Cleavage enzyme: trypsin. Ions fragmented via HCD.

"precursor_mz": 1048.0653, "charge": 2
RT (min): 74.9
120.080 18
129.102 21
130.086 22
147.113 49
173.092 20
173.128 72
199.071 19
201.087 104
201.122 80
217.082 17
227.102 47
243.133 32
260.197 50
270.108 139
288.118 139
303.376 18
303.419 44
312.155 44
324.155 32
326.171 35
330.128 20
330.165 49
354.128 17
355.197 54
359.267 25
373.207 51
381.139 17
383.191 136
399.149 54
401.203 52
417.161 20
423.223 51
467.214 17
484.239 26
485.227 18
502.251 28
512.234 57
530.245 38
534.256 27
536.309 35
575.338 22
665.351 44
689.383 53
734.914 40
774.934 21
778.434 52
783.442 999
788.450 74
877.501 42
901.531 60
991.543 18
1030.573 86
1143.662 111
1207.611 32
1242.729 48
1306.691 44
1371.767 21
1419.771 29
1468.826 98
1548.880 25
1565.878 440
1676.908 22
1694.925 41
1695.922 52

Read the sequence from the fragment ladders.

The precursor m/z of 1048.0653 at charge 2+ translates to a neutral mass of 2094.116 Da.

y ladder from the C-terminus, baseline water + proton = 19.018:
y1 147.113: +128.095 = K
y2 260.197: +113.084 = L/I
y3 359.267: +99.070 = V
y5 575.338: +216.071 = possibly D + T, or E + S
y6 689.383: +114.045 = N
y7 788.450: +99.067 = V
y8 901.531: +113.081 = L/I
y9 1030.573: +129.042 = E
y10 1143.662: +113.089 = L/I
y11 1242.729: +99.067 = V
y12 1371.767: +129.038 = E
y13 1468.826: +97.059 = P
y14 1565.878: +97.052 = P
y15 1694.925: +129.047 = E
MH+ minus the last y ion: 400.20 = an open gap

Reading from the N-terminal end, the b series starts at a proton (1.007):
b2 201.087: +200.080 = possibly A + E
b3 288.118: +87.031 = S
b4 401.203: +113.085 = L/I
b5 530.245: +129.042 = E

So far the sequence reads [200.080]SLEPPEVLELVN[216.071]VLK, with masses in place of the unread parts. Mass does not tell L from I, so L stands for either.

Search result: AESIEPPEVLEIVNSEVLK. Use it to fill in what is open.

- AE: calculated 200.080, observed 200.080
- SE: calculated 216.075, observed 216.071
Calculated mass 2094.110 Da; observed 2094.116 Da.

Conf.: firm, 99%
Fragment assignments:
129.102,y_1-H2O
130.086,y_1-NH3
147.113,y_1
173.092,a_2
173.128,int(SI-CO)
199.071,int(ES-H2O)
201.087,b_2
201.122,int(SI)
217.082,int(ES)
227.102,int(EP)
243.133,int(IE)
260.197,y_2
270.108,b_3-H2O
288.118,b_3
312.155,int(ESI-H2O)
324.155,int(EPP)
326.171,int(PEV)
330.165,int(ESI)
359.267,y_3
373.207,a_4
383.191,b_4-H2O
401.203,b_4
423.223,int(PPEV)
502.251,a_5
512.234,b_5-H2O
530.245,b_5
536.309,int(PPEVL)
575.338,y_5
665.351,int(PPEVLE)
689.383,y_6
734.914,y_13(2+)
774.934,y_14-NH3(2+)
783.442,y_14(2+)
788.450,y_7
901.531,y_8
1030.573,y_9
1143.662,y_10
1242.729,y_11
1371.767,y_12
1468.826,y_13
1565.878,y_14
1676.908,y_15-H2O
1694.925,y_15
1695.922,y_15+i